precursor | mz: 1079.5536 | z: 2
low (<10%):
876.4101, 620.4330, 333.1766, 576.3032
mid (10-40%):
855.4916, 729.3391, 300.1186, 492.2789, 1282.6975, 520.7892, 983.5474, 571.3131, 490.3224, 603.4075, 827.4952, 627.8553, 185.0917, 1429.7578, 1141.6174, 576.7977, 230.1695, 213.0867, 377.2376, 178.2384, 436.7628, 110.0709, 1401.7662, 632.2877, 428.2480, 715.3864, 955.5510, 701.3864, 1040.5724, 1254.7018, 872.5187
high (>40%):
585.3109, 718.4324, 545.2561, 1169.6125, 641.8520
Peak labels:
110.07  imm(H)
185.09  internal PS
213.09  internal PD
230.17  tag ion
300.12  internal SPD
333.18  y4
377.24  b1
490.32  b2
545.26  y6
603.41  b3
632.29  y7
641.85  b9++
715.39  b10++
718.43  b4
729.34  y8
827.50  a5
855.49  b5
876.41  y9
955.55  a6
983.55  b6
1040.57  b7
1141.62  a8
1169.61  b8
1254.70  a9
1282.70  b9
1401.77  a10
1429.76  b10
Interpretation: [TMT6plex]-FLLDHQGELFPSPDSGGL - very strong
Mods: a TMT 6/10/11-plex tag on the N-terminus | Theoretical neutral mass: 2157.0945 Da | Cleavages seen: 13 of 17 | Species: Felis catus | Order not shown by the fragments: P13-D14, S15-L18

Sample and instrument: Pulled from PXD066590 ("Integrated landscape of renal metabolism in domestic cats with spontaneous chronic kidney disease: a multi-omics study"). Source species: Felis catus. The sample: material: kidney cortex. Protein cleavage by trypsin. The measurements were made on Orbitrap Fusion Lumos.